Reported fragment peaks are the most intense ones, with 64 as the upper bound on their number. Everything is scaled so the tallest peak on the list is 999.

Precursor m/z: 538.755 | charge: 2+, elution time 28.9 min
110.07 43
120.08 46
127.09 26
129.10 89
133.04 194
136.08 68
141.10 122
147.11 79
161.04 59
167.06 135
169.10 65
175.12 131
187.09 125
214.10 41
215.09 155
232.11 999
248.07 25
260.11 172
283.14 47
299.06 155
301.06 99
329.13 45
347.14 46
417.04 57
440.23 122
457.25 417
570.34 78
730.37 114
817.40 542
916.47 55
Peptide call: C[+57.0215]VSC[+57.0215]LPGQR
Estimated confidence: 99%
Formula: C42H73N15O14S2
Theoretical neutral mass: 1075.4903 Da
Backbone bonds with an ion: 6 of 8
Taxon: Equus caballus
Order taken from the database: P6-Q8
Explained peaks: 133.04 -> a1; 175.12 -> y1; 232.11 -> a2; 248.07 -> SC[+57.0215] internal; 260.11 -> b2; 283.14 -> PGQ internal; 329.13 -> b3-H2O; 347.14 -> b3; 440.23 -> y4-NH3; 457.25 -> y4; 570.34 -> y5; 730.37 -> y6; 817.40 -> y7; 916.47 -> y8

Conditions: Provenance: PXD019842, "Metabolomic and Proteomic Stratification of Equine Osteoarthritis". Taxonomy: Equus caballus. Recorded for this sample: material: synovial fluid; extract: ProteoMiner depleted. Digestion of the proteins employed trypsin. Mass spectrometer used: Q Exactive.